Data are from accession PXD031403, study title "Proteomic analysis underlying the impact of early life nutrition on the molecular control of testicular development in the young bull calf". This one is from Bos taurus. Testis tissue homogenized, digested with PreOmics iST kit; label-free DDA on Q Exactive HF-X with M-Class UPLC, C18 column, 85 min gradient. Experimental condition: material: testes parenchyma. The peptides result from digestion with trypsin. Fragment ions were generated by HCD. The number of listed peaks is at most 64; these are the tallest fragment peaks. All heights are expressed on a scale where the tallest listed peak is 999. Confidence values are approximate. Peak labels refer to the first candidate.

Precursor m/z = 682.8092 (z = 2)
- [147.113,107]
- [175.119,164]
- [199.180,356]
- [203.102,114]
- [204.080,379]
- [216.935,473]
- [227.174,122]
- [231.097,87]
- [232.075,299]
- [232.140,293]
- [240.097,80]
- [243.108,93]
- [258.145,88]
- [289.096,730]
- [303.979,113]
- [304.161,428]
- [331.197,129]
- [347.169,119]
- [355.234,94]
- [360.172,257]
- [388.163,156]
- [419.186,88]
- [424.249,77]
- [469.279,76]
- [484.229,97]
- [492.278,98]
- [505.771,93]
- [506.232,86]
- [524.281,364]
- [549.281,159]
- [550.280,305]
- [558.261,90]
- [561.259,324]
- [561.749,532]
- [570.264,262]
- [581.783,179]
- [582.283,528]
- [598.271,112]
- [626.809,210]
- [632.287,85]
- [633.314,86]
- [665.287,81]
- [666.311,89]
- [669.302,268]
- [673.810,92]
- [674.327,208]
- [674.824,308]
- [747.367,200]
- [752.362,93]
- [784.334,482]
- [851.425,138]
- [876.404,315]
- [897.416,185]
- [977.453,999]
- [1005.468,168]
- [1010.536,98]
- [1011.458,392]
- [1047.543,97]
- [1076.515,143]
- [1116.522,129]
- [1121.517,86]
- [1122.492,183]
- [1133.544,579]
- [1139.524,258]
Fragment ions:
175.12 → y1
204.08 → a2
232.08 → b2
258.15 → internal GVT
289.10 → b3
304.16 → y2
360.17 → a4
388.16 → b4
419.19 → y3
633.31 → y5
673.81 → parent-H2O^2
747.37 → y6
876.40 → y7
977.45 → y8
1076.52 → y9
1116.52 → y10-NH3
1133.54 → y10
Rank 1: C[+57.0215]AGVTENTIDER
Est. probability: 99%
Runners-up: none close
PTMs: carbamidomethylation on C1
Molecular formula: C53H89N17O23S
Error: +0.0 ppm
Intensity explained: 36%
Backbone bonds with an ion: 9 of 11
From protein: Kunitz-type protease inhibitor 2 (SPINT2, Q2KJ54)
Position in protein: 88-99
Apparently also in the isolation window: LIQNLDANHDGR/2 at m/z 683.35, with b2 227.17, y2 232.14, y3 347.17, b3 355.23, b4 469.28, y4 484.23, y5 598.27, y6 669.30, y7 784.33, y8 897.42, y9 1011.46, y10 1139.52